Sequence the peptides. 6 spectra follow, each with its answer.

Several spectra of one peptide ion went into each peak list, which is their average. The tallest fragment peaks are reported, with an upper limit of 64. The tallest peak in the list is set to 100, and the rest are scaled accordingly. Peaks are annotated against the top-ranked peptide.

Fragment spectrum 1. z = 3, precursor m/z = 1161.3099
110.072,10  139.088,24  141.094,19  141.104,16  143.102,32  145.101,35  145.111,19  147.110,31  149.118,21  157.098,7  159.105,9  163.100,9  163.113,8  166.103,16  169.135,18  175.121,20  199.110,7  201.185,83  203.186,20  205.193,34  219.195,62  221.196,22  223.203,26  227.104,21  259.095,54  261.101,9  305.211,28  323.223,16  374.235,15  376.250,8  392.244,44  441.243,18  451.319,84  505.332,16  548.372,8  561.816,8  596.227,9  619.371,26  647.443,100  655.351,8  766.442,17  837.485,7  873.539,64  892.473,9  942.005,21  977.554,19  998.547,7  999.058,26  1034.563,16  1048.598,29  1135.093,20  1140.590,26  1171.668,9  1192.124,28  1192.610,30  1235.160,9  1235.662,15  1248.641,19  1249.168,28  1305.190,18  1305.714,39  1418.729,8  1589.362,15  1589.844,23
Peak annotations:
451.319,y1 +K[+304.2054]
647.443,y3 +PV
873.539,y5 +PE
1171.668,y19++
392.244,b1 +[+304.2054]-S
505.332,b2 +L
619.371,b3 +N
766.442,b4 +F
837.485,b5 +A
1140.590,b8 +TSD
892.473,b13++
942.005,b14++ +V
998.547,b15++ +I
1135.093,b18++ +ASD
1192.124,b20++ +GG
1248.641,b21++ +L
1305.190,b22++ +L
305.211,intact tag
1192.610,b20++ isotope
1305.714,b22++ isotope
Top hit: [+304.2054]-SLNFATSDNRPLYVIASDGGLLPEPVK[+304.2054]
How sure: almost certain, 99%
Next best: none in contention
Modified residues: an iTRAQ 8-plex tag on the N-terminus and an iTRAQ 8-plex tag on K27 | Bonds covered: 15 of 26 | Protein match: Multicopper oxidase CueO (cueO, P36649) | Position in protein: 243-269 | Species: Escherichia coli

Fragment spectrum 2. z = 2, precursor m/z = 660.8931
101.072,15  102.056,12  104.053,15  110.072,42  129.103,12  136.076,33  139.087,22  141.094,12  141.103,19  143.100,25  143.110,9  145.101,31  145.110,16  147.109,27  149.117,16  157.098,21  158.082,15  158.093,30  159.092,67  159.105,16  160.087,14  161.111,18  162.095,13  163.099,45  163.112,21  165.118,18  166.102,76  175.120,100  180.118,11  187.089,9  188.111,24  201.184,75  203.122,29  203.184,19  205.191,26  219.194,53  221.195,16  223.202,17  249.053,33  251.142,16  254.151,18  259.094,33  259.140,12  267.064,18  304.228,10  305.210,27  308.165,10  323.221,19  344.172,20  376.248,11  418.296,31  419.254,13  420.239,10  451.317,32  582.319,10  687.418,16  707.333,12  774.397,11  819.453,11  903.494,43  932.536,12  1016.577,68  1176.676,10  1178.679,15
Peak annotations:
175.120,y1 +R
687.418,y6
903.494,y8 +SE
418.296,b1 +[+304.2054]-L
819.453,b5
932.536,b6 +L
158.093,y1-NH3
259.140,y2-NH3
101.072,imm. Q
102.056,imm. E
305.210,intact tag
Top hit: [+304.2054]-LSEQGLITR
How sure: almost certain, 99%
Next best: none in contention
Modified residues: an iTRAQ 8-plex tag on the N-terminus | Bonds covered: 5 of 8 | Protein match: HTH-type transcriptional repressor CsqR (csqR, P32144) | Position in protein: 48-56 | Species: Escherichia coli

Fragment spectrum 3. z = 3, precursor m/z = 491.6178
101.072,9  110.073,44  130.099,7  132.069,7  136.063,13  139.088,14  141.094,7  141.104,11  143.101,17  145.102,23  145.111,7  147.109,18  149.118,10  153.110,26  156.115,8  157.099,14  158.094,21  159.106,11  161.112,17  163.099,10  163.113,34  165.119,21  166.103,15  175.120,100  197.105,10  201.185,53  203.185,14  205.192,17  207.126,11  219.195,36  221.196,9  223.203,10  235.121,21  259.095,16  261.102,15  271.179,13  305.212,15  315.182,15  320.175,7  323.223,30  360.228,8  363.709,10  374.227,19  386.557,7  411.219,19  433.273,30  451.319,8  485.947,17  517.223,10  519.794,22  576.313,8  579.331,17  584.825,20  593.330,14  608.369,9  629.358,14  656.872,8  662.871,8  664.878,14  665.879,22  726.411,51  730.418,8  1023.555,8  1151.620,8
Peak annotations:
175.120,y1 +R
629.358,y5
315.182,y5++
726.411,y6 +P
363.709,y6++
433.273,b1 +[+304.2054]-Q
374.227,b4++ +TGR
519.794,b7++ +PHG
593.330,b8++ +F
158.094,y1-NH3
271.179,y2-NH3
1023.555,y9-NH3
730.418,b4-NH3
485.947,prec-NH3+++
101.072,imm. Q
110.073,imm. H
305.212,intact tag
Top hit: [+304.2054]-QTGRPHGFLR
How sure: almost certain, 99%
Next best: none in contention
Modified residues: an iTRAQ 8-plex tag on the N-terminus | Bonds covered: 6 of 9 | Protein match: Small ribosomal subunit protein uS14 (rpsN, P0AG59) | Position in protein: 66-75 | Species: Escherichia coli

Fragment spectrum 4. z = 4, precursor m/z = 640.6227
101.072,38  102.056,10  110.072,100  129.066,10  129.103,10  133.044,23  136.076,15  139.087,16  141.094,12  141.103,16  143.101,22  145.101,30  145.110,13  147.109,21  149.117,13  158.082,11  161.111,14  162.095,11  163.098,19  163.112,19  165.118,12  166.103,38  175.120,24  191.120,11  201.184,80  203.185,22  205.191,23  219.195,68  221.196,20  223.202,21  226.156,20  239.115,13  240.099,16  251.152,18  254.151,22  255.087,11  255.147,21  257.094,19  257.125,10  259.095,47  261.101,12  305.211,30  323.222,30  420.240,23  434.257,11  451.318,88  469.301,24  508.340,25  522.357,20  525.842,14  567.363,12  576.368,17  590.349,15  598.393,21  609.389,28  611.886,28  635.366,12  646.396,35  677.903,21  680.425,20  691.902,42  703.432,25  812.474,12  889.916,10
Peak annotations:
451.318,y1 +K[+304.2054]
522.357,y2 +A
609.389,y3 +S
680.425,y4 +A
469.301,b3++ +[+304.2054]-K[+304.2054]AE
525.842,b4++ +L
576.368,b5++ +T
611.886,b6++ +A
691.902,b7++ +C[+57.0215]
812.474,b9++ +LQ
567.363,b5-H2O++
101.072,imm. Q
102.056,imm. E
133.044,imm. C(cam)
305.211,intact tag
Top hit: [+304.2054]-K[+304.2054]AELTAC[+57.0215]LQQQASAK[+304.2054]
How sure: almost certain, 99%
Next best: none in contention
Modified residues: an iTRAQ 8-plex tag on the N-terminus, an iTRAQ 8-plex tag on K1, carbamidomethylation on C7 and an iTRAQ 8-plex tag on K15 | Bonds covered: 10 of 14 | Protein match: Probable ATP-binding protein YheS (yheS, P63389) | Position in protein: 596-610 | Species: Escherichia coli

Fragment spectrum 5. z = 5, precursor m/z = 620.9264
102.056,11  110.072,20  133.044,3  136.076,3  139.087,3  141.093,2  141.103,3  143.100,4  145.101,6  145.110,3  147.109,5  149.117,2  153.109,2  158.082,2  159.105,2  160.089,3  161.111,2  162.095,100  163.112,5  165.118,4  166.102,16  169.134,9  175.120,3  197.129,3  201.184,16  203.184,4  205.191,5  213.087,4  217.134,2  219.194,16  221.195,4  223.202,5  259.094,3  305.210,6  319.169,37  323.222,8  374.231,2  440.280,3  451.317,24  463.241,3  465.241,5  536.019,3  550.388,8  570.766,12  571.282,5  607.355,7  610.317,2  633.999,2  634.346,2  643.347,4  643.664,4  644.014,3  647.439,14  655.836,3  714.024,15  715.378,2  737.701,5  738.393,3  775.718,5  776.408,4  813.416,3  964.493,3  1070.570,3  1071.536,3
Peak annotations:
451.317,y1 +K[+304.2054]
550.388,y2 +V
647.439,y3 +P
570.766,b6++
964.493,b14++
714.024,b16+++ +PD
737.701,b17+++ +A
775.718,b18+++ +N
102.056,imm. E
110.072,imm. H
133.044,imm. C(cam)
305.210,intact tag
Top hit: [+304.2054]-RC[+57.0215]PFC[+57.0215]DVAHGRPVAPDANEPVK[+304.2054]
How sure: highly likely, 90%
Next best: none in contention
Modified residues: an iTRAQ 8-plex tag on the N-terminus, carbamidomethylation on C2, carbamidomethylation on C5 and an iTRAQ 8-plex tag on K22 | Bonds covered: 8 of 21 | Protein match: Lipoyl synthase (lipA, P60716) | Position in protein: 97-118 | Species: Escherichia coli

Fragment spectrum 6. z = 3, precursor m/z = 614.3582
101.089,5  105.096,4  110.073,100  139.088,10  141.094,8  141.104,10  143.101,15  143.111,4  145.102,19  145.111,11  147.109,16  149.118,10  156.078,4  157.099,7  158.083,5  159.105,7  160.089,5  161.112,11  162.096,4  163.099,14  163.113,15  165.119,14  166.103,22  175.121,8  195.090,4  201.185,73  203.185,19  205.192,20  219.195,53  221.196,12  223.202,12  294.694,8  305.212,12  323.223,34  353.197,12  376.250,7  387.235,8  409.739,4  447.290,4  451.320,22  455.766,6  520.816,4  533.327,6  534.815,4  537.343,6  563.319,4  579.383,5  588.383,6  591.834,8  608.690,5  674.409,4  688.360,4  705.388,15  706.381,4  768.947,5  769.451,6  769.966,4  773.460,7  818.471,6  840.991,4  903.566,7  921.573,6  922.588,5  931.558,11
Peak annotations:
451.320,y1 +K[+304.2054]
588.383,y2 +H
294.694,y2++
773.460,y5 +GGA
387.235,y5++
455.766,y6++ +H
705.388,b3 +[+304.2054]-RED
353.197,b3++
818.471,b4 +L
409.739,b4++
931.558,b5 +L
534.815,b6++ +H
563.319,b7++ +G
591.834,b8++ +G
688.360,b3-NH3
903.566,a5
608.690,prec-NH3+++
110.073,imm. H
305.212,intact tag
706.381,b3 isotope
Top hit: [+304.2054]-REDLLHGGAHK[+304.2054]
How sure: almost certain, 99%
Next best: none in contention
Modified residues: an iTRAQ 8-plex tag on the N-terminus and an iTRAQ 8-plex tag on K11 | Bonds covered: 8 of 10 | Protein match: Tryptophan synthase beta chain (trpB, P0A879) | Position in protein: 77-87 | Species: Escherichia coli

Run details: The biological source of the sample is Escherichia coli. Acquired with HCD fragmentation.